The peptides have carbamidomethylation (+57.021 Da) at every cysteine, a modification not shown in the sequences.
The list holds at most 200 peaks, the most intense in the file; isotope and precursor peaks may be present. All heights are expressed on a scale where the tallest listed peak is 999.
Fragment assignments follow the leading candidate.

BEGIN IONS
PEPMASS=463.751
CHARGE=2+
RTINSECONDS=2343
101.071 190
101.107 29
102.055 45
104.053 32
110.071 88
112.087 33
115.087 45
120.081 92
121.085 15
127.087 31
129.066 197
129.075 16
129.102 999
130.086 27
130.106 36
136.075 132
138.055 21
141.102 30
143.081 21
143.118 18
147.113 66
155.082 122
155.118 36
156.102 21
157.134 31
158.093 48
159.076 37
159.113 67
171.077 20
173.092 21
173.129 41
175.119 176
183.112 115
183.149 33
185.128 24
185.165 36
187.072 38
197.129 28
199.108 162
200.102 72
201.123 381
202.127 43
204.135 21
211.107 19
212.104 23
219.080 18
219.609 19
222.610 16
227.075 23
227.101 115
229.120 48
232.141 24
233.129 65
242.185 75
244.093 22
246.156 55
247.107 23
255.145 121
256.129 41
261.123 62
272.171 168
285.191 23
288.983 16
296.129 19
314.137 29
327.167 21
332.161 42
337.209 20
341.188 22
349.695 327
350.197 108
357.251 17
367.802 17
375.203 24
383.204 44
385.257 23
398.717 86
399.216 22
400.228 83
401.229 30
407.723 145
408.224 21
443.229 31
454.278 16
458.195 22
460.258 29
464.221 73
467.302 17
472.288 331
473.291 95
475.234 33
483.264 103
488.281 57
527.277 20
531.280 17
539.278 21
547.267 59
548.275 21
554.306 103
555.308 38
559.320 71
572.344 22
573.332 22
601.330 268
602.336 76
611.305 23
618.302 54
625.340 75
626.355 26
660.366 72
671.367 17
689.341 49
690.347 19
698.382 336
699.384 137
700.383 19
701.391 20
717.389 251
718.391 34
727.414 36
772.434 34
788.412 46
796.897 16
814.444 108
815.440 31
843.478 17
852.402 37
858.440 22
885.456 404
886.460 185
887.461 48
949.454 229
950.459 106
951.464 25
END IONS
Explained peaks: 175.119 [y1]; 272.171 [y2]; 385.257 [y3]; 472.288 [y4]; 601.330 [y5]; 698.382 [y6]; 349.695 [y6^2+]; 229.120 [b2]; 158.093 [y1-NH3]; 255.145 [y2-NH3]; 454.278 [y4-H2O]; 211.107 [b2-H2O]; 102.055 [a1]; 201.123 [a2]; 314.137 [PES internal]; 112.087 [immonium R-NH3]; 202.127 [a2 iso1]; 350.197 [y6^2+ iso1]; 473.291 [y4 iso1]; 602.336 [y5 iso1]; 699.384 [y6 iso1]; 700.383 [y6 iso2]
Possible peptides:
- EVPESLPR [99%]
Mods: none
Elemental formula: C40H67N11O14
Calculated monoisotopic mass: 925.4869 Da
Share of listed intensity explained: 29%
Protein match: Phospholipid-binding protein (ybhB, Q1LRC1)
Protein positions: 73-80
Probable co-eluting peptide: AGALKPYAAM[Oxidation]QPR/3 at m/z 463.91, with 129.066 [b2]; 200.102 [b3]; 400.228 [y3]; 547.267 [y4]; 618.302 [y5]; 689.341 [y6]; 772.434 [b8]; 852.402 [y7]; 949.454 [y8]

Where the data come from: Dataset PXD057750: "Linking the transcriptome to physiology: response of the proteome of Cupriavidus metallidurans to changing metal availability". Species sampled: Cupriavidus metallidurans CH34. Conditions of this sample: medium: Tris-buffered mineral salt medium with sodium gluconate. Protein digestion was performed with trypsin. Precursors were fragmented using HCD; instrument: Orbitrap Exploris 480.